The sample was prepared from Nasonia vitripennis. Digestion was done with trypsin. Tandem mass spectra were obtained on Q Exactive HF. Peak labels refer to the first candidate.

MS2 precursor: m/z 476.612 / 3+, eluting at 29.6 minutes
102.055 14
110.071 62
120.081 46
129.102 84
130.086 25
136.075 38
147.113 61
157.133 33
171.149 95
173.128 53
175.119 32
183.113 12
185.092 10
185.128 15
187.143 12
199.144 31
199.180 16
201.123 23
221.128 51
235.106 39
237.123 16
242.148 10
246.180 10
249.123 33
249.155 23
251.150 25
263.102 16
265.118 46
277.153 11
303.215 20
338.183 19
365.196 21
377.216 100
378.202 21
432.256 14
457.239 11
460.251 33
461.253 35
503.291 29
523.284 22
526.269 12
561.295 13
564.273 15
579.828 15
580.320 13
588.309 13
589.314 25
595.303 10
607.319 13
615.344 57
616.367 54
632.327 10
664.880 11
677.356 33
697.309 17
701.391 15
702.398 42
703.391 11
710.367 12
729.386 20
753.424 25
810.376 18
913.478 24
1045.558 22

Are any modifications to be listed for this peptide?
Negative.

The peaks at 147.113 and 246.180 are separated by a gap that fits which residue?
A residue mass of 99.068, that of valine (V), matches the observed gap of 99.067.

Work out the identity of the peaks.
y1 +K at 147.113; y2 +V at 246.180; y9 at 1045.558; y9 2+ at 523.284; y10 2+ +L at 579.828; y11 2+ +A at 615.344; y12 2+ +V at 664.880; b2 +VV at 199.144; y1-H2O at 129.102; y1-NH3 at 130.086; a2 at 171.149; imm(E) at 102.055

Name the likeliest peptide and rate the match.
* VVALSNNKENLVK 99%

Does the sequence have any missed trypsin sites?
Yes; the enzyme missed 1, after K8.

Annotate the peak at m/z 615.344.
m/z 615.344 is assigned as y11 2+, that is, the last 11 residues (ALSNNKENLVK), charge 2+.

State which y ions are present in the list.
y1, y2, y9, y10, y11 and y12.

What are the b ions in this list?
b2.